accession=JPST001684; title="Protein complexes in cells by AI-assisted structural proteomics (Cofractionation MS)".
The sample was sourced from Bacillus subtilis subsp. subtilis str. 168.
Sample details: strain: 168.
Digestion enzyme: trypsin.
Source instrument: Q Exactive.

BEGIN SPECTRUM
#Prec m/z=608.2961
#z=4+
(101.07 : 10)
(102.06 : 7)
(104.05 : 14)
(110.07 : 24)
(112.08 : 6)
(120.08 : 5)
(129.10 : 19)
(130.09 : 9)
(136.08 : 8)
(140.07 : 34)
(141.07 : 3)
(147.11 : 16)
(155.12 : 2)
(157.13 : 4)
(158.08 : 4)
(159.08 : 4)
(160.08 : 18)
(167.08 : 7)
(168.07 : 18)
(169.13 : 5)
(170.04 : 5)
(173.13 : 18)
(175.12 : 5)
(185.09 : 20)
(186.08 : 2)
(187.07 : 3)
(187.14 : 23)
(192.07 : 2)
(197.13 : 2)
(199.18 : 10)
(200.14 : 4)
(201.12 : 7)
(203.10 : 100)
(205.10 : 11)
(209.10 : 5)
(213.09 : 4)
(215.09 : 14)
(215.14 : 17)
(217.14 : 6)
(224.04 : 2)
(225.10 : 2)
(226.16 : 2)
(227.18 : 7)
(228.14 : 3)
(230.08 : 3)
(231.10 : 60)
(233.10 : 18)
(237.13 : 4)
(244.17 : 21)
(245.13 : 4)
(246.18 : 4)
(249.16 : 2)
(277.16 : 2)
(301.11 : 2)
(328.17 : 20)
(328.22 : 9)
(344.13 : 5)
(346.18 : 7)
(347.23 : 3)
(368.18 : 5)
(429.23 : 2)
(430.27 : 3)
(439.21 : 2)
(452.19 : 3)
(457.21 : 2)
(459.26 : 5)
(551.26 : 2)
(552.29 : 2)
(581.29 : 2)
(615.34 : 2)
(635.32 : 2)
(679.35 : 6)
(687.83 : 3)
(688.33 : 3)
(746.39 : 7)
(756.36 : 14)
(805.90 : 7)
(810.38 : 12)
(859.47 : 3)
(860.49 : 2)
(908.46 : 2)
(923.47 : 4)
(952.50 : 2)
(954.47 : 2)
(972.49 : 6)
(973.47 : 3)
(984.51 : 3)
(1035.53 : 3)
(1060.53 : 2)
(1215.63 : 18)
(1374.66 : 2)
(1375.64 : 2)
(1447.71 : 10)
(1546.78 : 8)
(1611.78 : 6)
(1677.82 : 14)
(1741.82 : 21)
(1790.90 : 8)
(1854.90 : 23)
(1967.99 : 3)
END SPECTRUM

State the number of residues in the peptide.
Residue count: 21.

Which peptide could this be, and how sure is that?
TEMTLLMVHAQDHLMNAM(+15.99)TVK
Certainty: probable, 95%

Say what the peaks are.
203.10 a2, 231.10 b2, 110.07 H immonium, 1854.90 y16, 1741.82 y15, 328.17 int(MTL-H2O), 129.10 y1-H2O, 147.11 y1, 104.05 M immonium, 1677.82 y15-CH4SO, 756.36 y13²⁺, 810.38 y7, 101.07 Q immonium, 1447.71 y13-CH4SO, 328.22 int(TLL), 130.09 y1-NH3, 1546.78 y14-CH4SO, 346.18 int(MTL), 746.39 y7-CH4SO, 102.06 E immonium, 805.90 y14²⁺, 679.35 y6, 344.13 b3-H2O, 368.18 int(MVH), 459.26 int(MTLL), 923.47 y8, 213.09 b2-H2O, 246.18 y2, 430.27 y4-CH4SO, 347.23 y3, 452.19 int(HAQD), 688.33 y12²⁺ 13C, 687.83 y12²⁺, 1967.99 y17, 859.47 y8-CH4SO, 984.51 y17²⁺, 439.21 int(MVHA), 1374.66 y12, 581.29 y15³⁺, 615.34 y6-CH4SO, 952.50 y17-CH4SO²⁺, 1060.53 y9

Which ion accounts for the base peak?
m/z 203.10, ion a2, the first 2 residues (TE), charge 1+, minus CO.

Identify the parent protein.
Lichenan-specific phosphotransferase enzyme IIA component (licA, P46319), residues 69 to 89.

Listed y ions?
y1, y2, y3, y6, y7, y8, y9, y12, y13, y14, y15, y16 and y17.